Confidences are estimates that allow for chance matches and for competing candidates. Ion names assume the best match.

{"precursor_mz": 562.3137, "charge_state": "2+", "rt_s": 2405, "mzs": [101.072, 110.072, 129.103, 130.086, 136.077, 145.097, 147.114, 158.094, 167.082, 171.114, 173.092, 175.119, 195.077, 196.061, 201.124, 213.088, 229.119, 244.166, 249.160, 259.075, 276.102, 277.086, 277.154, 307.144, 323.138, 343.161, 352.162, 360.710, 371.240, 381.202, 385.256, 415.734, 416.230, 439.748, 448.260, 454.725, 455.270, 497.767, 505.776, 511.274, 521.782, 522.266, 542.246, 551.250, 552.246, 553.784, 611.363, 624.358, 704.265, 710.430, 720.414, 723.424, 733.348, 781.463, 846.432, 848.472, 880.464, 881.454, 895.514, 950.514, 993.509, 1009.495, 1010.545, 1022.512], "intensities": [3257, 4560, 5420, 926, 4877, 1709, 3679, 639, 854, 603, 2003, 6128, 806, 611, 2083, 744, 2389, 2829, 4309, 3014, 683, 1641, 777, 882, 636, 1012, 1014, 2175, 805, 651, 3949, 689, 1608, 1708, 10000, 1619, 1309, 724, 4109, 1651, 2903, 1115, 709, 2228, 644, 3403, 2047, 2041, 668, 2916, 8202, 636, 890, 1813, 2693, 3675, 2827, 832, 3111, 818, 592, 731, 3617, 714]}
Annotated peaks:
147.114,y1 +K
244.166,y2 +P
611.363,y6
710.430,y7 +V
781.463,y8 +A
895.514,y9 +N
448.260,y9++
1010.545,y10 +D
505.776,y10++
229.119,b2 +LD
343.161,b3 +N
880.464,b9
129.103,y1-H2O
130.086,y1-NH3
439.748,y9-NH3++
993.509,y10-NH3
201.124,a2
Shortlist:
1. LDNAVRGPGPK 0.99
PTMs: none
Formula: C48H82N16O15
Theoretical neutral mass: 1122.6146 Da
Error: -1.5 ppm
Matched intensity: 37%
Source protein: Myoferlin (MYOF, Q9NZM1)
Protein positions: 157-167
Protein's organism: Homo sapiens
Neutral mass: 1122.613 Da
Order taken from the database: R6-G9

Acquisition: organism=Homo sapiens. Experimental condition: material: cells; extract: HLA class I bound peptides (immunoprecipitation); fraction: SCX fraction 2. These are HCD spectra.